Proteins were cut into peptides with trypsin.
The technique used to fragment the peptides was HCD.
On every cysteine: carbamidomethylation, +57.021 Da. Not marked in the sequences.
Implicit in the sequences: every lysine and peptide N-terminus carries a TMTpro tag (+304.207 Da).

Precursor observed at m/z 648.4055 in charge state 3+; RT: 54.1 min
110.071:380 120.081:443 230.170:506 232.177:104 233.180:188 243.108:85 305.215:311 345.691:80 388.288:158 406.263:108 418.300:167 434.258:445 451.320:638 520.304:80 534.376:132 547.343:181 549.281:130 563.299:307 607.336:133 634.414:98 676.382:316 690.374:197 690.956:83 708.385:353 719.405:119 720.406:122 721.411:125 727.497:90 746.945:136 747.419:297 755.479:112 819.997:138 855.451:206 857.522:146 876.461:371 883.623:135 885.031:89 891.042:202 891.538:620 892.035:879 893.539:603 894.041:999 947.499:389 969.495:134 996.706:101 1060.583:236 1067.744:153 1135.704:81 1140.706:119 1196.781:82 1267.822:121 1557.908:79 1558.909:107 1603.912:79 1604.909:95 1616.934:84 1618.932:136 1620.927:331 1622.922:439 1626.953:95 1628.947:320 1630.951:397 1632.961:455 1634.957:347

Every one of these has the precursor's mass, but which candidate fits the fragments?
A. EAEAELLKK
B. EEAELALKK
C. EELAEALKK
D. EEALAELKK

C. Match counts for b and y ions: 8 for A, 13 for B, 18 for C and 12 for D.

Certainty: 99%
Peak labels: {"305.215": "tag ion", "406.263": "a1", "434.258": "b1", "451.320": "y1", "534.376": "y4 2+", "563.299": "b2", "634.414": "y6 2+", "676.382": "b3", "690.956": "y7 2+", "746.945": "b8 2+", "747.419": "b4", "755.479": "y8 2+", "876.461": "b5", "883.623": "y2", "947.499": "b6", "996.706": "y3", "1060.583": "b7", "1067.744": "y4", "1196.781": "y5", "1267.822": "y6"}